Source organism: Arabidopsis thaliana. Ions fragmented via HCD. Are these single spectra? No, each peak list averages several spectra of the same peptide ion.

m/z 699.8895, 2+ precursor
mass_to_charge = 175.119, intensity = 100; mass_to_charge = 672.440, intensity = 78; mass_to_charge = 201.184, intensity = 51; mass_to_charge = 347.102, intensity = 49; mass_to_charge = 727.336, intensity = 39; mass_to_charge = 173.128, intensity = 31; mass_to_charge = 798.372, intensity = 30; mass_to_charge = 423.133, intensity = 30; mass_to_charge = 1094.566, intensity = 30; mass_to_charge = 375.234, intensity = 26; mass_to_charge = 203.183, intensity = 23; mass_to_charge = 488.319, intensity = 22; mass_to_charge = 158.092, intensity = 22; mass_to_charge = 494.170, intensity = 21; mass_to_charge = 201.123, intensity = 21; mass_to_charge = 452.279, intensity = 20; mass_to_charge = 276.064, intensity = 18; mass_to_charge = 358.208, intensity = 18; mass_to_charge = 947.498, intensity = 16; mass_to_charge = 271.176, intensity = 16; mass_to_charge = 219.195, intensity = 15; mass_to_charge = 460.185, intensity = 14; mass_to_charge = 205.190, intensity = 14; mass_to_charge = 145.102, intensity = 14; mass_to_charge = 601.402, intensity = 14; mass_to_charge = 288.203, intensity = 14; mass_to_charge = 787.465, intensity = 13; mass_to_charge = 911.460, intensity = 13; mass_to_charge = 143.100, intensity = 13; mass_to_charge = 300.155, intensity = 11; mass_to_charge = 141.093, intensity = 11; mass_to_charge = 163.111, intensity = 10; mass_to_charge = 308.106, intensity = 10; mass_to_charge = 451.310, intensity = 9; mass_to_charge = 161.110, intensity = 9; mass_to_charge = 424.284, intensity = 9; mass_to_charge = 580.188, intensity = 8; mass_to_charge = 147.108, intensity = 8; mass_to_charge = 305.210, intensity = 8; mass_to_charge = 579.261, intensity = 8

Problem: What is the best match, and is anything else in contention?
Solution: (itraq8)-FC(cam)DALISIR, 0.99

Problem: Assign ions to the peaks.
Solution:
  158.092 y1-NH3
  173.128 internal IS-CO
  175.119 y1
  201.123 internal IS
  271.176 y2-NH3
  276.064 internal C(cam)D
  288.203 y2
  300.155 internal DAL
  305.210 whole tag
  347.102 internal C(cam)DA
  358.208 y3-NH3
  375.234 y3
  424.284 a1
  452.279 b1
  460.185 internal C(cam)DAL
  488.319 y4
  601.402 y5
  672.440 y6
  727.336 b3
  787.465 y7
  798.372 b4
  911.460 b5
  947.498 y8

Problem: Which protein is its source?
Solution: Glycine dehydrogenase (decarboxylating) 1, mitochondrial (GLDP1, Q94B78), residues 942 to 950; it is shared, with other genes numbering 1.

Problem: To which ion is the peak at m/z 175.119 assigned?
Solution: That peak, m/z 175.119, is y1: the last residue (R), charge 1+.